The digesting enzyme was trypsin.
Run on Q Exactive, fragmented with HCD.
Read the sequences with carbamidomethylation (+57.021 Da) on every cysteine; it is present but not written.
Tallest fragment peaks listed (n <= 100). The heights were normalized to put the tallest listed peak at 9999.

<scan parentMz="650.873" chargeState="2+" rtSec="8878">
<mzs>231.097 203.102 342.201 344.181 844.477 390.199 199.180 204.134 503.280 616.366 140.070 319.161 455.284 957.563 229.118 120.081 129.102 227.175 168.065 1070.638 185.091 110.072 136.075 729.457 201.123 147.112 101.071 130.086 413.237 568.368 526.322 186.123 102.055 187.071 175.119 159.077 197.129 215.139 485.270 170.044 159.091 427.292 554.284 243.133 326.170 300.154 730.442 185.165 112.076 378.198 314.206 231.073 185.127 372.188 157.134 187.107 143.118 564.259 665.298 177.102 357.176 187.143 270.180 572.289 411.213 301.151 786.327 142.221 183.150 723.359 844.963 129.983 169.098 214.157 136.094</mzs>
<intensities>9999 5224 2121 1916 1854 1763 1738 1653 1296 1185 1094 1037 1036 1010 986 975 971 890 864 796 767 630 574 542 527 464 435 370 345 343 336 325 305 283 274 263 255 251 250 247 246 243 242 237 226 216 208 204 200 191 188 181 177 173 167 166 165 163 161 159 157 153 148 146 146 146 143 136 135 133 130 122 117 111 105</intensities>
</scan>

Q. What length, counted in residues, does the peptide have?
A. The peptide is 12 residues long.

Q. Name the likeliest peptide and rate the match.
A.
1. TELIDILLADGK 0.99

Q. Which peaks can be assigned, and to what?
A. b2 (231.097), a2 (203.102), internal-LID (342.201), b3 (344.181), y8 (844.477), y4 (390.199), internal-LI-CO (199.180), y2 (204.134), y5 (503.280), y6 (616.366), y3 (319.161), internal-LIDI (455.284), y9 (957.563), internal-ID (229.118), y1-H2O (129.102), internal-LI (227.175), y10 (1070.638), y7 (729.457), internal-ID-CO (201.123), y1 (147.112), y1-NH3 (130.086), internal-LLAD (413.237), y2-H2O (186.123), imm E (102.055), internal-AD (187.071), internal-AD-CO (159.077), internal-EL-CO (215.139), y5-H2O (485.270), b5-H2O (554.284), internal-EL (243.133), b3-H2O (326.170), internal-LAD (300.154), internal-LA (185.127), y4-H2O (372.188), internal-LA-CO (157.134), y2-NH3 (187.107), internal-LADG (357.176), b5 (572.289), y3-H2O (301.151)

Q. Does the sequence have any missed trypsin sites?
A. The peptide contains none.

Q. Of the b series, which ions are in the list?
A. b2, b3 and b5.

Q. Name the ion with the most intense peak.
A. m/z 231.097 is b2: the first 2 residues (TE), charge 1+.

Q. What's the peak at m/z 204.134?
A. It is y2 at m/z 204.134: the last 2 residues (GK), charge 1+.